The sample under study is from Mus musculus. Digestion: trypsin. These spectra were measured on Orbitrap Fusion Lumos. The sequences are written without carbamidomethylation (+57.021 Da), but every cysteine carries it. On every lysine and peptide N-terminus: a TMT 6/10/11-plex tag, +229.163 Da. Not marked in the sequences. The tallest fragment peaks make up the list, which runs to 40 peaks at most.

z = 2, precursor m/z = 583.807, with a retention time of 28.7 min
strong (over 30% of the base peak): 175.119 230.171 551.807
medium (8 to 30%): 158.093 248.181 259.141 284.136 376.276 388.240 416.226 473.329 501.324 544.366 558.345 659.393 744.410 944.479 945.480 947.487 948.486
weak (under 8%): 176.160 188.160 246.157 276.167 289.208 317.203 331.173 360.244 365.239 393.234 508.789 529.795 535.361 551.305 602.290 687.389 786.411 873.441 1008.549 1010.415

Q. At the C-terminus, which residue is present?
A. Arginine [R].

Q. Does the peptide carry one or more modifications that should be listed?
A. Yes, modified as follows: oxidation on M7.

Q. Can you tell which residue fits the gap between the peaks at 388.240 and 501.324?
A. For a gap of 113.084, the match is leucine or isoleucine (L/I), with residue mass 113.084.

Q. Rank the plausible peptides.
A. SAIGEGM[+15.9949]TR (prob. 99%)

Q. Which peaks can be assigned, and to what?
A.
y1	175.12
y2	276.17
b1	317.20
b2	388.24
b3	501.32
b4	558.35
b5	687.39
b6	744.41
y1-17	158.09
y2-17	259.14
y4-64	416.23
y6-64	602.29
y8-64	786.41
b7-18	873.44
a1	289.21
a2	360.24
a3	473.33
a5	659.39
p-64^2	551.81
intact tag	230.17

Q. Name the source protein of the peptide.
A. V-type proton ATPase subunit B, kidney isoform (Atp6v1b1, Q91YH6), residues 398 to 406 (not unique: other genes encoding it, 1).

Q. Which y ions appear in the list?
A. y1 and y2.

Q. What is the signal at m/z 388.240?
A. m/z 388.240 is assigned as b2, that is, the first 2 residues (SA), charge 1+.

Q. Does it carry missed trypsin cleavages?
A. No missed cleavages.